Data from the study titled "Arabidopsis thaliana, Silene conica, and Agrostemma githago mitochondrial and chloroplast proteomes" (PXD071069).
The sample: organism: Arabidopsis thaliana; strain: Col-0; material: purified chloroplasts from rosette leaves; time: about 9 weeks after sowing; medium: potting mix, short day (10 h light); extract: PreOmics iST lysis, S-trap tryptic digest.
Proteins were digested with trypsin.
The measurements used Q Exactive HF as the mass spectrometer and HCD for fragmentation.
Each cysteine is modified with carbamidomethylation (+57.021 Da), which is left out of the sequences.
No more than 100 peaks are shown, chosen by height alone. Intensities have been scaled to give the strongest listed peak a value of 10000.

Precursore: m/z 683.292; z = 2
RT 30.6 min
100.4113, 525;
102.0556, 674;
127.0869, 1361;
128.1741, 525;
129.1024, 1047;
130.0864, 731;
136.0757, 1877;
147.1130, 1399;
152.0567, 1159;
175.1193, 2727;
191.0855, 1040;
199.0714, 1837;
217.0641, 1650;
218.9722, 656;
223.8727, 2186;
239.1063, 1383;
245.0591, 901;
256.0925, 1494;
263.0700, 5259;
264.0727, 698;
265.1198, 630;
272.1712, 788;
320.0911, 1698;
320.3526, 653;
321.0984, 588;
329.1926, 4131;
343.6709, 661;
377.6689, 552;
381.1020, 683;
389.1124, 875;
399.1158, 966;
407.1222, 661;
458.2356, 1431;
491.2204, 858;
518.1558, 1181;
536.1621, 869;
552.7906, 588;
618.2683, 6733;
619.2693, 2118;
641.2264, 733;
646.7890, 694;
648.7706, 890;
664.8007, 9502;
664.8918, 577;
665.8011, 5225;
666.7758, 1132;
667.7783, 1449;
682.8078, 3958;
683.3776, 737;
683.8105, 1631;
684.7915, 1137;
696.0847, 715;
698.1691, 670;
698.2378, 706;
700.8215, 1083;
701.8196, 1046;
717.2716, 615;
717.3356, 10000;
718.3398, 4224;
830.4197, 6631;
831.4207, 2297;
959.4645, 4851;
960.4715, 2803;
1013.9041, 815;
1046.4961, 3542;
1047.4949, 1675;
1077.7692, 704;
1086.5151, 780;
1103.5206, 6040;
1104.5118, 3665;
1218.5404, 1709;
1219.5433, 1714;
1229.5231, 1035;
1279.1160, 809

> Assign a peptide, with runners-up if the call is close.
M[Oxidation]DGSEIVCEGPR (prob. 0.99)

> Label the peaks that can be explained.
175.1193: y_1, 272.1712: y_2, 329.1926: y_3, 458.2356: y_4, 618.2683: y_5, 717.3356: y_6, 830.4197: y_7, 959.4645: y_8, 1046.4961: y_9, 1103.5206: y_10, 1218.5404: y_11, 263.0700: b_2, 320.0911: b_3, 407.1222: b_4, 536.1621: b_5, 199.0714: b_2-CH4SO, 245.0591: b_2-H2O, 256.0925: b_3-CH4SO, 389.1124: b_4-H2O, 518.1558: b_5-H2O, 102.0556: immonium E, 264.0727: b_2 iso1, 619.2693: y_5 iso1, 718.3398: y_6 iso1, 831.4207: y_7 iso1, 960.4715: y_8 iso1, 1047.4949: y_9 iso1, 1219.5433: y_11 iso1

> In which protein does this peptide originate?
PGR5-like protein 1B, chloroplastic (PGRL1B, Q8GYC7, Arabidopsis thaliana), residues 160 to 171 (shared; other genes: 3).

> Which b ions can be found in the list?
b2, b3, b4 and b5.